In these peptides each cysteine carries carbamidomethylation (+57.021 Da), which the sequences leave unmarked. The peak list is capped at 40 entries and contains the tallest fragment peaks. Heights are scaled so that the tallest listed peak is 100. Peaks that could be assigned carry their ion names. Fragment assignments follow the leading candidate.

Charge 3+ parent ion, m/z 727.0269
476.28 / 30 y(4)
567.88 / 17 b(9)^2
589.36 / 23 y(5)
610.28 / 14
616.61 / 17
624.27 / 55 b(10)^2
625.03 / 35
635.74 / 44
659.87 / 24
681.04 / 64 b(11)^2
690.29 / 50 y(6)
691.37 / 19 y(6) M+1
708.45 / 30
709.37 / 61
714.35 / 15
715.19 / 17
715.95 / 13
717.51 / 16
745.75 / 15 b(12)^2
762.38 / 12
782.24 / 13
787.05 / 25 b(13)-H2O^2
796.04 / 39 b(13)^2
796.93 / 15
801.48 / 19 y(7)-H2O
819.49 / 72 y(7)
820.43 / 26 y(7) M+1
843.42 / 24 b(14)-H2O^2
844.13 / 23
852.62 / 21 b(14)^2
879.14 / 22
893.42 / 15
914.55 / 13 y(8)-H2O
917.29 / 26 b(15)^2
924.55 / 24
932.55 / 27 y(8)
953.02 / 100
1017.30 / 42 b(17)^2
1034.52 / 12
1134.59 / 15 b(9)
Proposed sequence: LSDHFIYEELLETLEAEK
ID confidence: 90%
Chemical formula: C99H151N21O34
Calculated monoisotopic mass: 2178.0732 Da
Bonds covered: 8 of 17
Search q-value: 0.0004
Precursor neutral mass: 2178.059 Da
Stretches of unproven order: L1-E9, A16-E17

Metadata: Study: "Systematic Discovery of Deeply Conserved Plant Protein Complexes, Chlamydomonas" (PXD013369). Sample from Chlamydomonas reinhardtii. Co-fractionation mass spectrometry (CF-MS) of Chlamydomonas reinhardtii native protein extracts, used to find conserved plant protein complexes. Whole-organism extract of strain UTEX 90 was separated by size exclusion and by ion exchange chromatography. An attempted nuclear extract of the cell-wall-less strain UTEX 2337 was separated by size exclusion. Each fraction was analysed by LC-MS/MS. Sample conditions: run type: fraction series; strain: UTEX 2337 (cell wall-less); material: whole cells; extract: nuclear extract (CelLytic PN kit); method: size exclusion fractionation (BioSep-SEC-s4000), Orbitrap Fusion; fraction: 34. Enzymatic digestion was performed using trypsin. Expect fragment mass errors of up to 0.5 m/z.